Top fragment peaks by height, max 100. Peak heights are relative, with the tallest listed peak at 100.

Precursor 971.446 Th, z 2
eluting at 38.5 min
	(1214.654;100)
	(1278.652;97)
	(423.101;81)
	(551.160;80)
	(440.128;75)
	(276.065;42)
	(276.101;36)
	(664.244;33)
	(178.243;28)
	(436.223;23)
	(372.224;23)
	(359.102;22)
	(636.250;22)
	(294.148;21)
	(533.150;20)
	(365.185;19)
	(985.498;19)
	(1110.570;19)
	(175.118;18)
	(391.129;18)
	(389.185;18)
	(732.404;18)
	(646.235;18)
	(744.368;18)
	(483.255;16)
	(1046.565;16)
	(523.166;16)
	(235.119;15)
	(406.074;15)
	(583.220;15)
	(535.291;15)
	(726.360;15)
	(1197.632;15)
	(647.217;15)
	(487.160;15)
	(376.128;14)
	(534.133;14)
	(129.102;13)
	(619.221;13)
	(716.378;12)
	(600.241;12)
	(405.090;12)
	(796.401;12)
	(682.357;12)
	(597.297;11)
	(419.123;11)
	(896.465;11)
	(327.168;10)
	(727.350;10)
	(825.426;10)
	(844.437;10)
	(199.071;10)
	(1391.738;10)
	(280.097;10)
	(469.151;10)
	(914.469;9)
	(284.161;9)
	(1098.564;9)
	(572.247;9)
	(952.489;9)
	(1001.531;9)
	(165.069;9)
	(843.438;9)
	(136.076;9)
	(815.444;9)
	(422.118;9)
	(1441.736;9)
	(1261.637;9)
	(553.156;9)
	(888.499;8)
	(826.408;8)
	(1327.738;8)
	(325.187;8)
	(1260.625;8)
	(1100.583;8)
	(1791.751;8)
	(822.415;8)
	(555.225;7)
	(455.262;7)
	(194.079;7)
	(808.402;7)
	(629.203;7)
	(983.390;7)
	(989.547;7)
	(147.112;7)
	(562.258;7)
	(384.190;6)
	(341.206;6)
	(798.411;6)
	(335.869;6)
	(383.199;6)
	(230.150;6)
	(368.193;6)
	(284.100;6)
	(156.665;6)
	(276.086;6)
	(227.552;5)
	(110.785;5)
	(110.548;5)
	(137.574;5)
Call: C(cam)DM(ox)QLPAGTGVNFVAAM(ox)K
Est. probability: 99%
Mods: carbamidomethylation on C1, oxidation on M3 and oxidation on M17; Calculated mass: 1940.8794 Da; Matched intensity: 58%; Neutral mass: 1940.877 Da; Order not fixed by the main ion series: C1-D2, P6-A7, G8-T9, G10-V11
Identified fragments:
  147.112 y1 +K
  294.148 y2 +M(ox)
  365.185 y3 +A
  436.223 y4 +A
  535.291 y5 +V
  682.357 y6 +F
  796.401 y7 +N
  952.489 y9 +GV
  1110.570 y11 +GT
  1278.652 y13 +PA
  1391.738 y14 +L
  276.065 b2 +C(cam)D
  423.101 b3 +M(ox)
  551.160 b4 +Q
  664.244 b5 +L
  129.102 y1-H2O
  230.150 y2-CH4SO
  372.224 y4-CH4SO
  732.404 y7-CH4SO
  888.499 y9-CH4SO
  989.547 y10-CH4SO
  1046.565 y11-CH4SO
  1214.654 y13-CH4SO
  1261.637 y13-NH3
  1327.738 y14-CH4SO
  359.102 b3-CH4SO
  405.090 b3-H2O
  487.160 b4-CH4SO
  533.150 b4-H2O
  534.133 b4-NH3
  600.241 b5-CH4SO
  646.235 b5-H2O
  647.217 b5-NH3
  523.166 a4
  636.250 a5
  327.168 PAGT internal
  384.190 PAGTG internal
  389.185 M(ox)QL internal
  391.129 DM(ox)Q internal
  483.255 PAGTGV internal

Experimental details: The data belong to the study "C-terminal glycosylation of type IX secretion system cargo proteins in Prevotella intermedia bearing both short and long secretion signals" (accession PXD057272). Source species: Prevotella intermedia ATCC 25611 = DSM 20706. Experimental condition: strain: ATCC 25611; medium: brain-heart infusion and tryptic soy broth with hemin, vitamin K and cysteine; time: 24 h growth. Proteins were digested with trypsin. MS/MS acquired on Orbitrap Fusion Lumos.